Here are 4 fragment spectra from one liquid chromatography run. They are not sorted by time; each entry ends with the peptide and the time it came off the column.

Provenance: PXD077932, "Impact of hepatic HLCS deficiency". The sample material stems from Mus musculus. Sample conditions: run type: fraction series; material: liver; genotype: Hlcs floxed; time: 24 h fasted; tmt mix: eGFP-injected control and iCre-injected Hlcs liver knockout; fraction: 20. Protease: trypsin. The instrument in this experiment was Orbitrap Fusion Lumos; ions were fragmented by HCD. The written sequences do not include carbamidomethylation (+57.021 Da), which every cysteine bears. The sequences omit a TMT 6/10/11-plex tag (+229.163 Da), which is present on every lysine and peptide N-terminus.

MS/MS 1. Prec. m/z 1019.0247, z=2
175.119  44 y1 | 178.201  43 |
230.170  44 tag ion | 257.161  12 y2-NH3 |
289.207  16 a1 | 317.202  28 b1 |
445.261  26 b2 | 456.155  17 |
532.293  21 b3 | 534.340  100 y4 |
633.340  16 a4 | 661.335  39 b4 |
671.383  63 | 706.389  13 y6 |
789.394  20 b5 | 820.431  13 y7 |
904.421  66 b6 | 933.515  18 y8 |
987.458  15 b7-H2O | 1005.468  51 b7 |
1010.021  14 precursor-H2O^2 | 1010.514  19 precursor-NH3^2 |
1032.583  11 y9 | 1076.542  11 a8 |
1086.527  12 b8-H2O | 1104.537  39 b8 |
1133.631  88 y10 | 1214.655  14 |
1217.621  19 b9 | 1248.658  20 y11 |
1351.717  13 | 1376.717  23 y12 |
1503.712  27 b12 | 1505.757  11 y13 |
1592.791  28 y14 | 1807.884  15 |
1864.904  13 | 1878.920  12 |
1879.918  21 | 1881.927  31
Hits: {"SQSEQDTVLNGDFIVR": "very high"}
RT (min): 60.9

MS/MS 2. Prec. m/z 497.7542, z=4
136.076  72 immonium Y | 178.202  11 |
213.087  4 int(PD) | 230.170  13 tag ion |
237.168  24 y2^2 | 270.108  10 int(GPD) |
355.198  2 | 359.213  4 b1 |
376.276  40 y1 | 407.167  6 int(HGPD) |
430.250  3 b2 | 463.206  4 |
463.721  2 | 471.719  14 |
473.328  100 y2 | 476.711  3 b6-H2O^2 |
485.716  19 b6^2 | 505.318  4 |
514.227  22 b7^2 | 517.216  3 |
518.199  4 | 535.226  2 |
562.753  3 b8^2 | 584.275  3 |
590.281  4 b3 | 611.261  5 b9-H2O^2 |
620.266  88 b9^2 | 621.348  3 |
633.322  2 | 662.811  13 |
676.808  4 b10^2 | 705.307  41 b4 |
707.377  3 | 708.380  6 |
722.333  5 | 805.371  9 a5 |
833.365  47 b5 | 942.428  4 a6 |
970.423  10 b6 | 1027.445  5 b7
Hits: {"EACDQHGPDIYPK": "very high"}
RT (min): 41.7

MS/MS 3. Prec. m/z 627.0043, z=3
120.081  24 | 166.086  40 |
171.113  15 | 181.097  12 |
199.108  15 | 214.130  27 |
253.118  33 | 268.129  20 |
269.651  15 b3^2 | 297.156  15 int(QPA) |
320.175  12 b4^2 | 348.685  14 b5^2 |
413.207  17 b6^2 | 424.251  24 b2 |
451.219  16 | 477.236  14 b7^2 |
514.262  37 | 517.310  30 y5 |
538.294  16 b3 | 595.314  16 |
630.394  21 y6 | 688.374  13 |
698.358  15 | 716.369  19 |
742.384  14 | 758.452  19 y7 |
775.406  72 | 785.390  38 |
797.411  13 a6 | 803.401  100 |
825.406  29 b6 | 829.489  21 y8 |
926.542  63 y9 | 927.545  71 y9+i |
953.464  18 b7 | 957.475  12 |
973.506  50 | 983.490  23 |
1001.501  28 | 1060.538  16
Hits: {"GHNTGEQPAQLGLATR": "very high"}
RT (min): 33.9

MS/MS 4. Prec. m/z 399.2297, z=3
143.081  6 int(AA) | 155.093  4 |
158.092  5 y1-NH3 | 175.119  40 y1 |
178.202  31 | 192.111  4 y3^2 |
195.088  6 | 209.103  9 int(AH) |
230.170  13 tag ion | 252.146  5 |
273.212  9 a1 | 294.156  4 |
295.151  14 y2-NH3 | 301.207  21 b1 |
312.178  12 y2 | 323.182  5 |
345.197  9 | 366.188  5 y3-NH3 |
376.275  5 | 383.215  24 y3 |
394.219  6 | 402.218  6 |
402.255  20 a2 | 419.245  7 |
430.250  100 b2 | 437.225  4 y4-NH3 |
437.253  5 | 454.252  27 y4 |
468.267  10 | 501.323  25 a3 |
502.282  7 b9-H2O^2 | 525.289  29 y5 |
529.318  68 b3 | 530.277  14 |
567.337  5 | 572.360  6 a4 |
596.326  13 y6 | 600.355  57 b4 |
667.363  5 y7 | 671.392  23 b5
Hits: {"AEVAAAAAHR": "very high"}
RT (min): 23.6